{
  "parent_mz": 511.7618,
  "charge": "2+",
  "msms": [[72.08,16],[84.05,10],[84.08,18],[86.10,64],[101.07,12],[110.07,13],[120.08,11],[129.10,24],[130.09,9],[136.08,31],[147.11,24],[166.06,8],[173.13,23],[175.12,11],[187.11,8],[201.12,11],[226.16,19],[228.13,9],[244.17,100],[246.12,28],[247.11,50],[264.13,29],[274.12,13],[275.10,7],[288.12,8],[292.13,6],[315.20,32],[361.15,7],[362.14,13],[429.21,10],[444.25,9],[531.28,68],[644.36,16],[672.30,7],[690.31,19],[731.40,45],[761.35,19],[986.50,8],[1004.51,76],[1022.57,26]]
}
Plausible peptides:
1. QYSLSEAPK	confident, 99%
PTMs: none
Precursor error: +1.0 ppm
Intensity explained: 69%
Bond coverage: 7 of 8
Protein's organism: Sordaria macrospora
Measured neutral mass: 1021.509 Da
Residues whose order the peaks leave open: Q1-Y2
Peak annotations: y1 (147.11), y2 (244.17), y3 (315.20), y4 (444.25), y5 (531.28), y6 (644.36), y7 (731.40), b2 (292.13), y1-H2O (129.10), y1-NH3 (130.09), y2-H2O (226.16), b2-H2O (274.12), b2-NH3 (275.10), b3-H2O (361.15), b3-NH3 (362.14), b6-H2O (690.31), b7-H2O (761.35), a1 (101.07), a2 (264.13), internal SL-CO (173.13), internal SL (201.12), internal SEA (288.12), Imm-E-H2O (84.05), Imm-K-NH3 (84.08), Imm-L/I (86.10), Imm-Y (136.08)

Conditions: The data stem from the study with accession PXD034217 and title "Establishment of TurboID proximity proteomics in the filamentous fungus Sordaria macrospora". The sample was prepared from Sordaria macrospora. The proteins underwent trypsin digestion. Acquisition was done on Q Exactive HF. Multiply charged fragments may be listed at their singly charged m/z, since the data were charge-deconvoluted.